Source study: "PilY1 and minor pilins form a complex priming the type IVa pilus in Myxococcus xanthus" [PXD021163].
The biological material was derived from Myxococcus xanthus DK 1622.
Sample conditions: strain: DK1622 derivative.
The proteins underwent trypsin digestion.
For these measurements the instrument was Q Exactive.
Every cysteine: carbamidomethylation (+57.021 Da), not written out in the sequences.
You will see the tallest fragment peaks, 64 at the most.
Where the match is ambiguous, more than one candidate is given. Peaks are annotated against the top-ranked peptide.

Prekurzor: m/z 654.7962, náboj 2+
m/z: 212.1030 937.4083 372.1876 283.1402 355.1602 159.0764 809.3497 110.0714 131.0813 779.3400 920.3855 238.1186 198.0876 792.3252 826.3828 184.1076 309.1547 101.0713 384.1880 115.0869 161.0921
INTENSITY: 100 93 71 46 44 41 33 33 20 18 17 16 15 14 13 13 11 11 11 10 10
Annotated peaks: {"161.0921": "y(2) +AA", "372.1876": "y(4) +PN", "159.0764": "b(2) +AS", "809.3497": "b(8)", "937.4083": "b(9) +Q", "355.1602": "y(4)-NH3", "198.0876": "b(3)-H2O", "792.3252": "b(8)-NH3", "920.3855": "b(9)-NH3", "131.0813": "a(2)", "184.1076": "PN-CO internal", "212.1030": "PN internal", "283.1402": "PNA internal", "101.0713": "Imm-Q", "110.0714": "Imm-H"}
Leading candidate: ASGNVDHQQPNAA (90%)
Chemical formula: C52H81N19O21 | Monoisotopic mass: 1307.5854 Da | Precursor error: -5.8 ppm | Matched intensity: 88% | Protein: Protein-export membrane protein SecF (secF, Q1D3B7) | Residues: 380-392 | Taxon: Myxococcus xanthus | Order not shown by the fragments: A1-S2, G3-Q8, P10-N11